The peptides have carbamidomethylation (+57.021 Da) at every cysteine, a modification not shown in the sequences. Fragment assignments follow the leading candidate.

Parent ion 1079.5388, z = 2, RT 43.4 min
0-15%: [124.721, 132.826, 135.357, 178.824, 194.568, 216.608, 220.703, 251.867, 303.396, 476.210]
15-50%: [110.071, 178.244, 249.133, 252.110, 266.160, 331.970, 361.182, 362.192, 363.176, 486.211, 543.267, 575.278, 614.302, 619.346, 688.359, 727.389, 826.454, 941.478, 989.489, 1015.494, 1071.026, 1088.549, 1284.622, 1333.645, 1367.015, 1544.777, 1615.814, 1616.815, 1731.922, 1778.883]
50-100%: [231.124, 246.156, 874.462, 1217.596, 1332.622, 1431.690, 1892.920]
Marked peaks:
| m/z | ion |
|---|---|
| 246.156 | y2 |
| 361.182 | y3 |
| 476.210 | y4 |
| 575.278 | y5 |
| 688.359 | y6 |
| 874.462 | y8 |
| 989.489 | y9 |
| 1088.549 | y10 |
| 1217.596 | y11 |
| 1332.622 | y12 |
| 1431.690 | y13 |
| 1544.777 | y14 |
| 1615.814 | y15 |
| 1778.883 | y16 |
| 1892.920 | y17 |
| 1015.494 | y18²⁺ |
| 266.160 | b2 |
| 543.267 | b4 |
| 614.302 | b5 |
| 727.389 | b6 |
| 826.454 | b7 |
| 941.478 | b8 |
| 1284.622 | b11 |
| 249.133 | b2-NH3 |
| 362.192 | b3-H2O |
| 363.176 | b3-NH3 |
| 1071.026 | prec-NH3²⁺ |
| 252.110 | internal HN |
| 486.211 | internal HNYA |
| 110.071 | imm. H |
| 1616.815 | y15 M+1 |
Call: KHNYAIVDEVDSVLVDDAR
Estimated confidence: firm, 99%
Modified residues: none
Elemental formula: C93H148N26O33
Mass error: -3.3 ppm
Matched intensity: 78%
Bond coverage: 16 of 18
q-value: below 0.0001
Organism: Prevotella intermedia

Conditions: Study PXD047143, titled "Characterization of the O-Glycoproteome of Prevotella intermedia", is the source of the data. Sample organism: Prevotella intermedia ATCC 25611 = DSM 20706. Digest: trypsin. Acquired on Orbitrap Fusion Lumos.